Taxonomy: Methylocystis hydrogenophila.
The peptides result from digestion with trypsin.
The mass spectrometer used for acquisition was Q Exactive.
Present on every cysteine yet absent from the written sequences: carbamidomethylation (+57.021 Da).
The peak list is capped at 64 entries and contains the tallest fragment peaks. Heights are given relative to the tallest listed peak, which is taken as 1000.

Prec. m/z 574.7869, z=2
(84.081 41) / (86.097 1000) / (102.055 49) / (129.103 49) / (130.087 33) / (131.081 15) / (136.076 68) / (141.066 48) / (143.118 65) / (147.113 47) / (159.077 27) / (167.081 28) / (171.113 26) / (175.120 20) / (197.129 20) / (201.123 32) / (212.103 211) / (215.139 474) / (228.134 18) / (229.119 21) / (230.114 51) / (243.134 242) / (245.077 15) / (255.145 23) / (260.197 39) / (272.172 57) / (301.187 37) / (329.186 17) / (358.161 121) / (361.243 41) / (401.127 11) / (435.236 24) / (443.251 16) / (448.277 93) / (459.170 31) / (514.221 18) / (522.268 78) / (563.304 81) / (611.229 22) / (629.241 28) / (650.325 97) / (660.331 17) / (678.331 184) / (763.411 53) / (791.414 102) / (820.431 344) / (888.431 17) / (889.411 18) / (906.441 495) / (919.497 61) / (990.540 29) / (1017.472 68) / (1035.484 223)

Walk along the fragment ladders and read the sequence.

The precursor's neutral mass is 1147.559 Da, given m/z 574.7869 and charge 2+.

y ladder as read from the C-terminus, with water plus a proton (19.018) as the base:
y1 147.113: +128.095 = K
y2 260.197: +113.084 = L/I
y3 361.243: +101.046 = T
y4 448.277: +87.034 = S
y5 563.304: +115.027 = D
y6 678.331: +115.027 = D
y7 791.414: +113.083 = L/I
y8 906.441: +115.027 = D
y9 1035.484: +129.043 = E
From the last y ion to the whole peptide (MH+): 113.08 = L/I

b ladder, starting at 1.007 for a proton, read from the N-terminus:
b2 243.134: +242.127 = maybe E + L/I, or K + N; order not shown
b3 358.161: +115.027 = D

Spectrum assigned to IEDIDDSTLK (calc. 1147.561 Da). The steps do not tell L from I, so the letters chosen there are not shown by the ladders.

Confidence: confident
Identified fragments: 147.113 = y1 | 260.197 = y2 | 361.243 = y3 | 448.277 = y4 | 563.304 = y5 | 678.331 = y6 | 791.414 = y7 | 906.441 = y8 | 1035.484 = y9 | 243.134 = b2 | 358.161 = b3 | 129.103 = y1-H2O | 130.087 = y1-NH3 | 888.431 = y8-H2O | 889.411 = y8-NH3 | 1017.472 = y9-H2O | 215.139 = a2 | 201.123 = int(DI-CO) | 229.119 = int(DI) | 245.077 = int(ED) | 459.170 = int(DIDD) | 84.081 = immonium K-NH3 | 86.097 = immonium L/I | 102.055 = immonium E
Likely co-fragmented peptide: GTAVGLQSYPR (2+, m/z 574.81): 159.077 = b2 | 175.120 = y1 | 230.114 = b3 | 272.172 = y2 | 435.236 = y3 | 522.268 = y4 | 650.325 = y5 | 763.411 = y6 | 820.431 = y7 | 919.497 = y8 | 990.540 = y9